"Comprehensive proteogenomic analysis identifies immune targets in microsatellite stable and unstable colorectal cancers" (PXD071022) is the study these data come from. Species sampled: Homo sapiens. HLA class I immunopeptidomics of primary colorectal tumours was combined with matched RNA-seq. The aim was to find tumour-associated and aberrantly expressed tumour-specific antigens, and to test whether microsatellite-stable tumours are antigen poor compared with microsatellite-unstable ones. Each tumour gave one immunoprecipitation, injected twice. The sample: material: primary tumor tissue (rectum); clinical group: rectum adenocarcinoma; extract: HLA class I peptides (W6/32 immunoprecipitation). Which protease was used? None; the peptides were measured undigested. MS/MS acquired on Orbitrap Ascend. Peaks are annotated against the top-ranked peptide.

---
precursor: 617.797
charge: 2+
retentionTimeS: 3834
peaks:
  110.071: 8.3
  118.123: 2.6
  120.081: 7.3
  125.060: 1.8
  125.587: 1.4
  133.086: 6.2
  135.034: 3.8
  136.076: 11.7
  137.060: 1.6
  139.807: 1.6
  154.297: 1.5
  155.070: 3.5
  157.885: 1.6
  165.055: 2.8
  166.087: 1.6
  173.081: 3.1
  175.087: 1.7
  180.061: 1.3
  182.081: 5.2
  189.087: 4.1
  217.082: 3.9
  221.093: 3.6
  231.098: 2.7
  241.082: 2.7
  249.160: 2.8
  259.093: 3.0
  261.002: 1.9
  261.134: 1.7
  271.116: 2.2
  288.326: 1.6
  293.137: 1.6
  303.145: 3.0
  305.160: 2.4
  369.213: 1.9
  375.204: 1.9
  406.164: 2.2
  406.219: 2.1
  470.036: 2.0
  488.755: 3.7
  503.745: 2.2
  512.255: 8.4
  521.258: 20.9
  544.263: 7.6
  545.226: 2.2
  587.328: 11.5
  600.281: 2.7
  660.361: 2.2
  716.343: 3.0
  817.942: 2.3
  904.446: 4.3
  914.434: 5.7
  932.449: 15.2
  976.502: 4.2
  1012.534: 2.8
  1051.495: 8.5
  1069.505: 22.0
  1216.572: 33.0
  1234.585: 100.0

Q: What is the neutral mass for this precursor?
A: Computed: 1233.579 Da. Method: (m/z − 1.00728) × 2.

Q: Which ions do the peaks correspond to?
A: 166.087 [y1]; 303.145 [y2]; 716.343 [y5]; 976.502 [y7]; 488.755 [y7^2+]; 259.093 [b2]; 406.164 [b3]; 932.449 [b7]; 1069.505 [b8]; 406.219 [y6-H2O^2+]; 241.082 [b2-H2O]; 914.434 [b7-H2O]; 1051.495 [b8-H2O]; 231.098 [a2]; 1234.585 [parent]; 110.071 [H immonium]; 120.081 [F immonium]

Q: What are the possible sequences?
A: EEFLRQEHF - 99%

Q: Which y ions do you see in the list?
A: y1, y2, y5 and y7.

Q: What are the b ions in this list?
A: b2, b3, b7 and b8.

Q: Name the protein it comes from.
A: 2'-5'-oligoadenylate synthase-like protein (OASL, Q15646), residues 41 to 49.